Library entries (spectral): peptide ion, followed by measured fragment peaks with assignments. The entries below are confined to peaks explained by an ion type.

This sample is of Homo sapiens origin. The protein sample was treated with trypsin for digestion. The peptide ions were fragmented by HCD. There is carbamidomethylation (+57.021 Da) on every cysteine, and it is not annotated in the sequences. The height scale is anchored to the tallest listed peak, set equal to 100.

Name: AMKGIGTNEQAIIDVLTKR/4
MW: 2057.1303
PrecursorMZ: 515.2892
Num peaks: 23
101.071 24 Q immonium
102.055 36 E immonium
104.053 22 M immonium
175.089 46 a2
175.118 66 y1
308.710 20 y5^2+
356.228 12 int(KGIG)
366.221 19 y6^2+
404.260 41 y3
422.764 59 y7^2+
451.719 13 b9^2+
470.304 12 y8-18^2+
479.307 41 y8^2+
501.280 23 b5
517.344 52 y4
569.848 22 y10-18^2+
570.345 42 y10-17^2+
616.413 56 y5
659.347 14 b7
731.437 100 y6
773.394 13 b8
844.522 82 y7
957.609 17 y8
Estimated confidence: very high, 99%

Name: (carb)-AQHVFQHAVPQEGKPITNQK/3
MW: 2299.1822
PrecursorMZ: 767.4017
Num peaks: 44
129.102 27 y1-18
130.086 7 y1-17
147.113 9 y1
198.124 9 int(PQ-28)
209.103 16 int(HA)
226.118 29 int(PQ)
257.160 7 y2-18
258.145 15 y2-17
308.171 14 int(HAV)
337.163 10 int(QHA)
352.173 9 a3
355.161 30 int(PQE)
380.167 38 b3
389.213 12 y3
412.180 10 int(PQEG)
413.192 6 int(FQH)
436.229 8 int(QHAV)
437.699 9 b7-17^2+
446.214 100 b7^2+
451.242 9 a4
473.215 11 b8-17^2+
479.235 35 b4
481.733 75 b8^2+
484.230 12 int(FQHA)
490.261 24 y4
531.267 19 b9^2+
540.277 34 int(PQEGK)
554.292 10 int(PITNQ)
563.299 7 y10-17^2+
611.826 8 y11-17^2+
620.337 60 y11^2+
626.304 17 b5
683.371 17 y6-17
700.398 100 y6
754.362 53 b6
885.517 20 y8
891.418 17 b7
962.459 30 b8
1014.556 24 y9
1061.528 30 b9
1125.590 10 y10-17
1222.638 13 y11-17
1239.669 80 y11
1338.725 8 y12
Estimated confidence: very high, 99%

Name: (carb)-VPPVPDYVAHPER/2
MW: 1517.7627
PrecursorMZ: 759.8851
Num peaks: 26
110.072 13 H immonium
115.087 9 a1
136.076 7 Y immonium
143.081 4 b1
157.108 3 y1-18
175.119 35 y1
240.134 8 b2
294.181 69 int(PPV)
376.150 8 int(PDY)
384.186 8 y3-17
401.214 32 y3
475.219 3 int(VPDY)
506.259 13 int(PPVPD)
538.273 16 y4
542.264 36 y9^2+
546.255 6 int(PDYVA)
609.311 18 y5
683.315 14 int(PDYVAH)
688.850 74 y12^2+
708.375 12 y6
871.443 32 y7
986.464 3 y8
1066.488 4 y9-17
1083.520 100 y9
1182.583 9 y10
1279.639 23 y11
Estimated confidence: very high, 99%